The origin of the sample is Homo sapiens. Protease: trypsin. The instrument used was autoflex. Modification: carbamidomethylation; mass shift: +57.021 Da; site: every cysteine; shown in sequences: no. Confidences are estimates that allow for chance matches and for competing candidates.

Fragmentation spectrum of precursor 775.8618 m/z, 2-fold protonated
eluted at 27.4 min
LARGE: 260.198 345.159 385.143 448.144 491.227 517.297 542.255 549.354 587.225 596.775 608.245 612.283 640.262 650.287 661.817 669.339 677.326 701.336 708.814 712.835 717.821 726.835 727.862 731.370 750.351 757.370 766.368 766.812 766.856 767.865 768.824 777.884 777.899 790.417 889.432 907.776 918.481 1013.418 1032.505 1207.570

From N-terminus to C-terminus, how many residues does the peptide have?
Residues: 13.

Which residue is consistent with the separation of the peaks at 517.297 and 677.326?
With a residue mass of 160.031, cysteine (C) with carbamidomethylation matches the gap of 160.029.

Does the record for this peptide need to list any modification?
No modifications to list.

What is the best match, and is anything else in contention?
VMNSSNQLCEQLK
Certainty: 99%

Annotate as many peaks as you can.
260.198 is y2; 345.159 is b3; 517.297 is y4; 677.326 is y5; 717.821 is y12-NH3++; 766.856 is precursor-H2O++; 790.417 is y6; 918.481 is y7; 1032.505 is y8

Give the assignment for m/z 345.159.
That peak, m/z 345.159, is b3: the first 3 residues (VMN), charge 1+.